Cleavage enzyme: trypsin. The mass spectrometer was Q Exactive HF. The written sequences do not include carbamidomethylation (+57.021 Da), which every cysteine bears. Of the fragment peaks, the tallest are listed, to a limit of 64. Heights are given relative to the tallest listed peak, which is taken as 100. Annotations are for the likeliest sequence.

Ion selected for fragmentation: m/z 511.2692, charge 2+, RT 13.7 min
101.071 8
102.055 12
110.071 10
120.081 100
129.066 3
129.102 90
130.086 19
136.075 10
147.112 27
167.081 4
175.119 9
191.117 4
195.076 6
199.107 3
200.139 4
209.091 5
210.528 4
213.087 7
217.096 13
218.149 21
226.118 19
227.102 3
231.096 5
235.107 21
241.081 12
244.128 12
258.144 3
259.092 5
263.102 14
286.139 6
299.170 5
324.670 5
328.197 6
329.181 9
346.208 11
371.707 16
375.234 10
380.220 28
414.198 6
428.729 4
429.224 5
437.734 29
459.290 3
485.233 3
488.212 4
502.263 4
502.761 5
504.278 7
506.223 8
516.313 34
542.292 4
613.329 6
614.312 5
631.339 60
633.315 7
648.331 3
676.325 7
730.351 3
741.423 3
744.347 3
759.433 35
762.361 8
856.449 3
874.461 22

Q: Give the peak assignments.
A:
y_1 +K	147.112
y_2 +A	218.149
y_3 +Q	346.208
y_4 +L	459.290
y_5 +G	516.313
y_6 +D	631.339
y_7 +K	759.433
y_7 2+	380.220
y_8 +D	874.461
y_8 2+	437.734
b_2 +FD	263.102
b_4 +KD	506.223
b_6 +GL	676.325
y_1-H2O	129.102
y_1-NH3	130.086
y_2-H2O	200.139
y_3-H2O	328.197
y_3-NH3	329.181
y_6-H2O	613.329
y_6-NH3	614.312
y_7-H2O	741.423
y_7-NH3 2+	371.707
y_8-H2O	856.449
y_8-H2O 2+	428.729
y_8-NH3 2+	429.224
b_4-H2O	488.212
a_2	235.107
a_6	648.331
precursor-H2O 2+	502.263
int. DK	244.128
int. DGL	286.139
int. GLQ	299.170
int. DGLQ	414.198
Q immonium	101.071
F immonium	120.081
precursor-H2O 2+ 13C	502.761

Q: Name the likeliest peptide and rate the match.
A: FDKDGLQAK, 99%